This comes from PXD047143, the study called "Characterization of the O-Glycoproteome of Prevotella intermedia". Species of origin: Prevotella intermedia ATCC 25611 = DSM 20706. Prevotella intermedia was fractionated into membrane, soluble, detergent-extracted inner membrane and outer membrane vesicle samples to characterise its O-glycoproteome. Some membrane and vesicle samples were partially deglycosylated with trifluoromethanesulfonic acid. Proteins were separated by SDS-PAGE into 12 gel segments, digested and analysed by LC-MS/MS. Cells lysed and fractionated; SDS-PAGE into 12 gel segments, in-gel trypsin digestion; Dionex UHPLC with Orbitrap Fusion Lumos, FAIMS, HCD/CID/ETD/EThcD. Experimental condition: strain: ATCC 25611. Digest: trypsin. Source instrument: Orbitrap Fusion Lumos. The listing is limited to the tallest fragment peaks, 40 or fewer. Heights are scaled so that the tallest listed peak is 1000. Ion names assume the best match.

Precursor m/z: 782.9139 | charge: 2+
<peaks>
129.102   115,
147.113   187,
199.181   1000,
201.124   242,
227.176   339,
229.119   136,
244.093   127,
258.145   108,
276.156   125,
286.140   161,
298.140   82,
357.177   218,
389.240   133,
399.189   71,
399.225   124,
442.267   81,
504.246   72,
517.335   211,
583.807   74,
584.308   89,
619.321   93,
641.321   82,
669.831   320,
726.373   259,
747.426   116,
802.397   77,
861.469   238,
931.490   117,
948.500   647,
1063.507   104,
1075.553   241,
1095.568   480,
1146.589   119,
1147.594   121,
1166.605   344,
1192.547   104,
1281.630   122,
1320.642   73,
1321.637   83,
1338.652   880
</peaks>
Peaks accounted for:
129.102  y1-H2O
147.113  y1
199.181  a2
227.176  b2
244.093  internal-GDA
258.145  y2-H2O
276.156  y2
286.140  internal-LGD
357.177  internal-LGDA
389.240  y3
399.225  b4
517.335  y4
583.807  y10++
584.308  y10++ iso1
641.321  y11++
669.831  y12++
726.373  y13++
747.426  y6
861.469  y7
948.500  y8
1095.568  y9
1166.605  y10
1281.630  y11
1320.642  y12-H2O
1321.637  y12-NH3
1338.652  y12
Rank 1: LLGDAFSNTEKLEK
Assignment confidence: confident
Other candidates: nothing close
Mods: none
Matched intensity: 80%
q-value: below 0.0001
Neutral mass: 1563.813 Da